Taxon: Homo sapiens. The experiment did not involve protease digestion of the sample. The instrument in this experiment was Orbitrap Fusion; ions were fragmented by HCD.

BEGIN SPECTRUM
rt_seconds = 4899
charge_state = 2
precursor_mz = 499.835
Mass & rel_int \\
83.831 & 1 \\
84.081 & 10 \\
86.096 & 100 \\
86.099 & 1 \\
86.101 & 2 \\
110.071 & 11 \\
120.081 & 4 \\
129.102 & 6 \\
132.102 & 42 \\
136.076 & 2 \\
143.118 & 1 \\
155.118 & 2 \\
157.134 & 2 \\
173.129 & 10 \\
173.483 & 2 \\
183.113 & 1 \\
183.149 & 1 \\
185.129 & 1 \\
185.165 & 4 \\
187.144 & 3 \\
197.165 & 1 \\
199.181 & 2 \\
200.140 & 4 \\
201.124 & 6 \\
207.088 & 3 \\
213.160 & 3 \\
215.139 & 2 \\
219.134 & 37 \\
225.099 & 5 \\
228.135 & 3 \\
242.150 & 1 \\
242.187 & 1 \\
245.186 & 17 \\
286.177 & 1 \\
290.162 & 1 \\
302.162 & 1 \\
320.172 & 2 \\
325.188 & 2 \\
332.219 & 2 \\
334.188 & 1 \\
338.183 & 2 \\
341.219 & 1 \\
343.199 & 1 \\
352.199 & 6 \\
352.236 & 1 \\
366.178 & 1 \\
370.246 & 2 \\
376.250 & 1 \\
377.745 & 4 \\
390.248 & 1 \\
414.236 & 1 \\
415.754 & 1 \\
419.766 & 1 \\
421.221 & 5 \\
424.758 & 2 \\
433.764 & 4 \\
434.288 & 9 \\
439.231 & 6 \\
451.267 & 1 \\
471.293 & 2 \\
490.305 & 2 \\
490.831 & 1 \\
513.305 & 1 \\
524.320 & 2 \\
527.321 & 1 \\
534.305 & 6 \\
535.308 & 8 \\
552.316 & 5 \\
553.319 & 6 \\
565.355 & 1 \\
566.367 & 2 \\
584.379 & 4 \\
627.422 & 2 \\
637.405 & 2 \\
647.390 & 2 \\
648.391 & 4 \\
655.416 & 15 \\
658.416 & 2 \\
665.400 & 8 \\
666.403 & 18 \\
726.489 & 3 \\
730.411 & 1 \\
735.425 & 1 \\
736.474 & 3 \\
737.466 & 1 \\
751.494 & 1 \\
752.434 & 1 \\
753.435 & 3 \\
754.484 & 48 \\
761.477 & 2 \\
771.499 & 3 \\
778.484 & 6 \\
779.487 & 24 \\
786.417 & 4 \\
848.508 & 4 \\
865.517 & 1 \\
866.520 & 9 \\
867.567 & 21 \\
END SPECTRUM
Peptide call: KLQTLAVLL (confident)
Elemental formula: C47H87N11O12; Calculated monoisotopic mass: 997.6536 Da; Share of listed intensity explained: 52%; Backbone bonds with an ion: 7 of 8; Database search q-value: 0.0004; Protein: Helicase SRCAP (SRCAP, Q6ZRS2); Organism: Homo sapiens; Residues the ladder does not order: K1-L2
Annotation: y1 +L (132.102) | y2 +L (245.186) | b2 +KL (242.187) | b3 +Q (370.246) | b4 +T (471.293) | b5 +L (584.379) | b6 +A (655.416) | b7 +V (754.484) | b7^2 (377.745) | b8 +L (867.567) | b8^2 (434.288) | b3-H2O (352.236) | b5-H2O (566.367) | b6-H2O (637.405) | b7-H2O (736.474) | a6 (627.422) | a7 (726.489) | parent-H2O^2 (490.831) | internal-LA-CO (157.134) | internal-LA (185.129) | internal-VL-CO (185.165) | internal-VL (213.160) | internal-LQ (242.150) | internal-TLA (286.177) | internal-LQT-H2O (325.188) | internal-LQT (343.199) | internal-QTLA (414.236) | immonium K-NH3 (84.081) | immonium L/I (86.096)
Looks chimeric with: TLHSIIISL [z=2] - b2 (215.139) | y2 (219.134) | y3 (332.219) | b3 (352.199) | b4 (439.231) | b5 (552.316) | b6 (665.400) | b7 (778.484) | b8 (865.517)